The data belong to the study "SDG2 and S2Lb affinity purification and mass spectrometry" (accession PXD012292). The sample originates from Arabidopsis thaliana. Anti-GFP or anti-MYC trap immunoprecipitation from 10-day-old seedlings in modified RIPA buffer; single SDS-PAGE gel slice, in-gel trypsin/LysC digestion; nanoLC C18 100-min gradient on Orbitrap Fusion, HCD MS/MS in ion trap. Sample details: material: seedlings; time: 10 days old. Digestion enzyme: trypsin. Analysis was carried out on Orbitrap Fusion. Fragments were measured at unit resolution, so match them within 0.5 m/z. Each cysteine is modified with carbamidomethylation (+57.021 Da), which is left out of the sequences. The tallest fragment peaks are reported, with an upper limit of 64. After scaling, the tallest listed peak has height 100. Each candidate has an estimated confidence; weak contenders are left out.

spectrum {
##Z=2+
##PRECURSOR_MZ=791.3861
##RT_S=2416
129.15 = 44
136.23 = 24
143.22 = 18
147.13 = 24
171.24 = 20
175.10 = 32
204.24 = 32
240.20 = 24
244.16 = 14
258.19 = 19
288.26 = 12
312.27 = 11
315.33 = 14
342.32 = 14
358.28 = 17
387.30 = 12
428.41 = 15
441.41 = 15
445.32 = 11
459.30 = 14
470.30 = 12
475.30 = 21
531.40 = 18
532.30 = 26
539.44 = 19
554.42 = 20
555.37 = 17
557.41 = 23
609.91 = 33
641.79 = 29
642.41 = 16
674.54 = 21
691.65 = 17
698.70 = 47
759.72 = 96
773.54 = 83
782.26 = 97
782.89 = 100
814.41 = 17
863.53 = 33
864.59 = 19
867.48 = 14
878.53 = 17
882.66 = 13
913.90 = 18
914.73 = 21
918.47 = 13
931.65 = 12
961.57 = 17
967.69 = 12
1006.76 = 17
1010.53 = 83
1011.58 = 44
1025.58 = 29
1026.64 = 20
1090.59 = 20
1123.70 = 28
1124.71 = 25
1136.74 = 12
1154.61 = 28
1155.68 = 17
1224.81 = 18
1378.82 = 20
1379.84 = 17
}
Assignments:
mz,ion
147.13,y1 +K
204.24,y2 +G
475.30,y4 +RD
863.53,y7 +CLD
1010.53,y8 +F
1123.70,y9 +I
1224.81,y10 +T
698.70,y12^2 +GN
244.16,b3 +VSG
358.28,b4 +N
459.30,b5 +T
129.15,y1-18
554.42,b6-18
1090.59,b10-17
782.26,parent-18^2
864.59,y7 isotope
1011.58,y8 isotope
1124.71,y9 isotope
ID: VSGNTIFCLDRDGK (confident)
Molecular formula: C66H108N20O23S | Calculated monoisotopic mass: 1580.7617 Da | Error: -2.6 ppm | Share of listed intensity explained: 36% | Precursor neutral mass: 1580.758 Da | Stretches of unproven order: V1-S2, C8-D10, R11-D12